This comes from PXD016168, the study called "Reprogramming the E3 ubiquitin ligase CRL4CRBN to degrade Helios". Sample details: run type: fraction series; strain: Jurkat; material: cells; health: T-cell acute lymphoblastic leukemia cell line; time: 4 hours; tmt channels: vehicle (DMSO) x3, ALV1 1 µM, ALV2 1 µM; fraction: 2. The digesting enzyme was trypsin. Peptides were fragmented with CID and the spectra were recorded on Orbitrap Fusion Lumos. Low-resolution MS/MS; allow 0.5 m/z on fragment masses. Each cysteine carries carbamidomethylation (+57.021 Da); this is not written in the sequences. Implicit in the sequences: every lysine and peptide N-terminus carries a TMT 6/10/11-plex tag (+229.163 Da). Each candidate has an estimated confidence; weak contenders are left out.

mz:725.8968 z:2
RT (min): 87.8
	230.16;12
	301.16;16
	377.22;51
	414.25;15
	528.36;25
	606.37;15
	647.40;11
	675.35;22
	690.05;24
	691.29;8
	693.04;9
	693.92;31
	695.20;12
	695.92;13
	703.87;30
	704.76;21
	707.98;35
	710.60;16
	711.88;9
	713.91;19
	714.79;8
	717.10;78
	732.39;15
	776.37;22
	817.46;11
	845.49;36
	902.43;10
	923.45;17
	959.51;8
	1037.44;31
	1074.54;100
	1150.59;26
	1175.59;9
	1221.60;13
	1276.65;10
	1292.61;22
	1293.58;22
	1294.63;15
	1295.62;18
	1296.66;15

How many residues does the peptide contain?
A total of 12 residues.

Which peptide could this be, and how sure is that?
{"ALNFGIGGDTTR": 0.99}

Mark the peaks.
301.16 → b1
377.22 → y3
414.25 → b2
528.36 → b3
606.37 → y6
647.40 → a4
675.35 → b4
717.10 → parent-H2O²⁺
732.39 → b5
776.37 → y8
817.46 → a6
845.49 → b6
902.43 → b7
923.45 → y9
959.51 → b8
1037.44 → y10
1074.54 → b9
1150.59 → y11
1175.59 → b10
1276.65 → b11

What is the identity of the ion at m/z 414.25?
The peak at m/z 414.25 belongs to b2, i.e. the first 2 residues (AL), charge 1+.

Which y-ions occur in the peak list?
y3, y6, y8, y9, y10 and y11.